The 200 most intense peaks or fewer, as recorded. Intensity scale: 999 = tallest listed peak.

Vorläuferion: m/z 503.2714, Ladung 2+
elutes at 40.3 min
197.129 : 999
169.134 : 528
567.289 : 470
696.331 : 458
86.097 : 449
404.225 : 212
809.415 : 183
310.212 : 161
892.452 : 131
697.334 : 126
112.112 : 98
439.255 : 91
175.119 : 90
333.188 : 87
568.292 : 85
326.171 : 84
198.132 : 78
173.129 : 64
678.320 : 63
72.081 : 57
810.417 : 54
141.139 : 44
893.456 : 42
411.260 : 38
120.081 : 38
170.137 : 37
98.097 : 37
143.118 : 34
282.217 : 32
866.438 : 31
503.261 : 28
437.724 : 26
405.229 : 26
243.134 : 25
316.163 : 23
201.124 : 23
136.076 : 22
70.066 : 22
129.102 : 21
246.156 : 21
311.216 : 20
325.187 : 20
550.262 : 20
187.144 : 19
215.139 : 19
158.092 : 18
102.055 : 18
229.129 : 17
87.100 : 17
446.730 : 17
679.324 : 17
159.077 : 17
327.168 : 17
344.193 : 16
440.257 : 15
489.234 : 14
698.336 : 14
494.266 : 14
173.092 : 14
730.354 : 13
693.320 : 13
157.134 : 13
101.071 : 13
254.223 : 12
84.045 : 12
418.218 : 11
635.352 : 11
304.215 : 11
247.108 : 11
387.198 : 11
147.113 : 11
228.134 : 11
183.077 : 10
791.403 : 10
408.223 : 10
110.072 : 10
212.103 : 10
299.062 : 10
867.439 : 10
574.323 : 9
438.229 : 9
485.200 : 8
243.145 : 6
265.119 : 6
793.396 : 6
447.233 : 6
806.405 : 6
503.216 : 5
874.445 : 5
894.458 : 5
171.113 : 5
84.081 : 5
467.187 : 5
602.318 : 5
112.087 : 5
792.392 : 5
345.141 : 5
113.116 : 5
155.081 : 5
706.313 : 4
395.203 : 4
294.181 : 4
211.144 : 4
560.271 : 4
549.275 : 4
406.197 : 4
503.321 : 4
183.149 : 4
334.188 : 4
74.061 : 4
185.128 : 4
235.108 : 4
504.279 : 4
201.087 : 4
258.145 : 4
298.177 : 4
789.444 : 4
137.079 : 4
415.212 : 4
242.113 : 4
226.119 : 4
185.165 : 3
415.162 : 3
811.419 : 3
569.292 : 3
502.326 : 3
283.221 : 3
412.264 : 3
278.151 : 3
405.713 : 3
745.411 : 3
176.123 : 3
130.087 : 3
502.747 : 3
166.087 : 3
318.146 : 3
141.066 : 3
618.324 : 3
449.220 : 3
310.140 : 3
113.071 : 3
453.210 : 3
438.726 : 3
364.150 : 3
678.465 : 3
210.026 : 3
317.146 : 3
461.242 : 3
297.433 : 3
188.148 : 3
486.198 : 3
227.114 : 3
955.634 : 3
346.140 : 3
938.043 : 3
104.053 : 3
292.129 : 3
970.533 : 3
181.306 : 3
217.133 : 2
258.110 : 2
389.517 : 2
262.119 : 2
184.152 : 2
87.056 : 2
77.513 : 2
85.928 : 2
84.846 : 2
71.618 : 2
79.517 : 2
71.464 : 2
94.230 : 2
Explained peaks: y1 +R = 175.119, y2 +A = 246.156, y3 +S = 333.188, y4 +A = 404.225, y5 +Y = 567.289, y6 +E = 696.331, y7 +L = 809.415, y8 +G = 866.438, b2 +[Delta:H(2)C(2)]-IG = 197.129, b3 +L = 310.212, b4 +E = 439.255, b5 +Y = 602.318, y1-NH3 = 158.092, y2-NH3 = 229.129, y3-NH3 = 316.163, y4-NH3 = 387.198, y5-H2O = 549.275, y5-NH3 = 550.262, y6-H2O = 678.320, y7-H2O = 791.403, y7-NH3 = 792.392, a1 = 112.112, a2 = 169.134, a3 = 282.217, a4 = 411.260, a5 = 574.323, parent-H2O 2+ = 494.266, internal AS-H2O = 141.066, internal GL-CO = 143.118, internal AS = 159.077, internal GL = 171.113, internal LE-CO = 215.139, internal YA = 235.108, internal LE = 243.134, internal EYA-H2O = 346.140, internal EYA = 364.150, internal LEY = 406.197, immonium E-H2O = 84.045, immonium L/I = 86.097, immonium E = 102.055, immonium R-NH3 = 112.087, immonium Y = 136.076, immonium L/I isotope = 87.100, a1 isotope = 113.116, immonium Y isotope = 137.079, a2 isotope = 170.137, y1 isotope = 176.123, b2 isotope = 198.132, a3 isotope = 283.221, b3 isotope = 311.216, y3 isotope = 334.188, y4 isotope = 405.229, a4 isotope = 412.264, b4 isotope = 440.257, y5 isotope = 568.292, y5 2nd isotope = 569.292, y6-H2O isotope = 679.324, y6 isotope = 697.334, y6 2nd isotope = 698.336, y7 isotope = 810.417, y7 2nd isotope = 811.419, y8 isotope = 867.439
Possible sequences:
1. [Delta:H(2)C(2)]-IGLEYASAR 75%

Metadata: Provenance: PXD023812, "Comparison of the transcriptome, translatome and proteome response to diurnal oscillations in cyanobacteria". The sample analysed here came from Synechocystis sp. PCC 6803 substr. GT-I. Recorded for this sample: strain: PCC 6803 substrain GT-I; material: cells; medium: BG-11; setting: turbidostat photobioreactor, artificial day-night light regime, 7% CO2. Enzyme: trypsin. Instrument: Q Exactive HF (fragmentation by HCD).